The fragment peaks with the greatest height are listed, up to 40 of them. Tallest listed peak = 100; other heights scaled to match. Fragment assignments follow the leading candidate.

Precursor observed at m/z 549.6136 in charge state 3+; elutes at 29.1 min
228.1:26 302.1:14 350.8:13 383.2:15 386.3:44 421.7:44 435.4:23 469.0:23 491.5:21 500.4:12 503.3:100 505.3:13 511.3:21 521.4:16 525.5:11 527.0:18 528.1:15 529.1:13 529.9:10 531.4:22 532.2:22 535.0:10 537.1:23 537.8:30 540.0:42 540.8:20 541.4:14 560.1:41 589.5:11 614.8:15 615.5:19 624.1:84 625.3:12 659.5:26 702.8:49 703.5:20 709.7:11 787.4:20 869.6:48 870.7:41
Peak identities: 350.8 y6++ | 386.3 y7++ +A | 421.7 y8++ +A | 503.3 y9++ +Y | 560.1 y10++ +L | 624.1 y11++ +Q | 659.5 y12++ +A | 702.8 y13++ +S | 383.2 b4-H2O | 511.3 b5-H2O | 787.4 b7-H2O | 302.1 a3 or y5++
What it could be:
#1 ELSAQLYAAPHSGFR - high
Modifications: none | Mass error: -1.4 ppm | Bonds covered: 8 of 14 | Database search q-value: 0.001 | Protein match: Uncharacterized protein (Tb03.27C5.550, Q57ZK7) | Measured neutral mass: 1645.819 Da | Order taken from the database: E1-L2, P10-R15

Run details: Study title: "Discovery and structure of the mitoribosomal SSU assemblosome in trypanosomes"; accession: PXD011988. In terms of species, the sample is from Trypanosoma brucei brucei TREU927. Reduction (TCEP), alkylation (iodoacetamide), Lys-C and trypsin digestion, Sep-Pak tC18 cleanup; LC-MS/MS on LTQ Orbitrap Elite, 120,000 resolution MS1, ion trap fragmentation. The sample: strain: TREU927; material: affinity-purified mitoribosomal small subunit assembly intermediate. The proteins were cleaved with trypsin. Measurements were performed with LTQ Orbitrap Elite as the instrument. Fragment masses are of low resolution, good to about 0.5 m/z.